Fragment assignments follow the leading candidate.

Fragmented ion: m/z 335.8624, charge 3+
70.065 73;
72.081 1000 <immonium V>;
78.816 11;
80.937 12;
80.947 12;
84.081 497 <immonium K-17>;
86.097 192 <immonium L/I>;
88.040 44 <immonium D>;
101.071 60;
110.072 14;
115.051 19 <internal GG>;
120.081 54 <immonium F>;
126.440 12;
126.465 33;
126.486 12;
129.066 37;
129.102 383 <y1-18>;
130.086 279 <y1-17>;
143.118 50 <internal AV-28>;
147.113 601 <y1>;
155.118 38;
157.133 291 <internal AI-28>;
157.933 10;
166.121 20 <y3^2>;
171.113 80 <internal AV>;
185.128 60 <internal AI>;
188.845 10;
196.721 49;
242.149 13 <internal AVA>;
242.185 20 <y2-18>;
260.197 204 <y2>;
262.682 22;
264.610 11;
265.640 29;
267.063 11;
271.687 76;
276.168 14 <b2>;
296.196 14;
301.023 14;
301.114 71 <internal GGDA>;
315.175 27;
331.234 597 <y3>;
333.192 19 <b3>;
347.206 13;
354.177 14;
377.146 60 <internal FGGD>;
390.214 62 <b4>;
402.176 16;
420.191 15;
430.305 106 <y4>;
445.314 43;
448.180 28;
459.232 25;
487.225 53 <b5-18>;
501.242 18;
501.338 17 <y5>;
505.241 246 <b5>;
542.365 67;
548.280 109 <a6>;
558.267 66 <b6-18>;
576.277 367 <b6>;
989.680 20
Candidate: KFGGDAVAIK
Confidence: firm
Modifications: none
Elemental formula: C46H76N12O13
Theoretical neutral mass: 1004.5655 Da
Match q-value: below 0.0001
Neutral mass: 1004.565 Da
Residues whose order the peaks leave open: K1-F2

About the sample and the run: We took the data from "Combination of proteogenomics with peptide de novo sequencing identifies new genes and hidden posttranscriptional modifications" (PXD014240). The sample was sourced from Sordaria macrospora. The digesting enzyme was trypsin.